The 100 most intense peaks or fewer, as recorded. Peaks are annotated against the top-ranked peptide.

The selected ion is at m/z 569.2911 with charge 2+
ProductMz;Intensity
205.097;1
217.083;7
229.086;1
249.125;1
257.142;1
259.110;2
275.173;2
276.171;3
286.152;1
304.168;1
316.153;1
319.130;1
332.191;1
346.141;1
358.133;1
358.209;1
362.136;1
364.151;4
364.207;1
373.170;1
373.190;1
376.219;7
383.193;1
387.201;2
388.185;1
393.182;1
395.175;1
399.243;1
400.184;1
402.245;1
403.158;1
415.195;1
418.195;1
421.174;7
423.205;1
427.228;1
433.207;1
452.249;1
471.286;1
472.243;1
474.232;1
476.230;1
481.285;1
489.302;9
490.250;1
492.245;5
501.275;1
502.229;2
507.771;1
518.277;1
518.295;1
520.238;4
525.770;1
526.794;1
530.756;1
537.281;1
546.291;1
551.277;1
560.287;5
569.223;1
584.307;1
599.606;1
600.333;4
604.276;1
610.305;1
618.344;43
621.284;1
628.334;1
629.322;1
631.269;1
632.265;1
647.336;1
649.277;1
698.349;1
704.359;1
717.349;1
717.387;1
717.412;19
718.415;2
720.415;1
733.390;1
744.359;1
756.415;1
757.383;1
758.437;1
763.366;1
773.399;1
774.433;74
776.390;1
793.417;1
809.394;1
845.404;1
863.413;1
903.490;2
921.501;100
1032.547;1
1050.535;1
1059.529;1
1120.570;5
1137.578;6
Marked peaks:
  275.173 y3+ +GAK
  376.219 y4+ +T
  489.302 y5+ +L
  618.344 y6+ +E
  717.412 y7+ +V
  774.433 y8+ +G
  921.501 y9+ +F
  1050.535 y10+ +E
  525.770 y10++
  217.083 b2+ +SE
  364.151 b3+ +F
  421.174 b4+ +G
  520.238 b5+ +V
  649.277 b6+ +E
  863.413 b8+ +LT
  358.209 y4-H2O+
  471.286 y5-H2O+
  600.333 y6-H2O+
  756.415 y8-H2O+
  903.490 y9-H2O+
  452.249 y9-H2O++
  346.141 b3-H2O+
  403.158 b4-H2O+
  502.229 b5-H2O+
  631.269 b6-H2O+
  744.359 b7-H2O+
  845.404 b8-H2O+
  492.245 a5+
  621.284 a6+
  560.287 p-H2O++
  1137.578 p+
  205.097 internal-FG
  304.168 internal-FGV
  433.207 internal-EFGV
  718.415 y7+ 13C
Potential peptides:
1. SEFGVELTGAK (confidence 99%)
Chemical formula: C50H80N12O18 | Calculated mass: 1136.5714 Da | Bonds covered: 8 of 10 | Taxon: Caulobacter vibrioides

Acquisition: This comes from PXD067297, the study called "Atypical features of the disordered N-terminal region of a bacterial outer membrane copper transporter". The sample under study is from Caulobacter vibrioides NA1000. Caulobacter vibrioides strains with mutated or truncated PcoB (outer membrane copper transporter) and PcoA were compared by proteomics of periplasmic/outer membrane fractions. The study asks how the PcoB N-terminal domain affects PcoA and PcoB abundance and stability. The digest was prepared with trypsin. MS used: timsTOF Pro.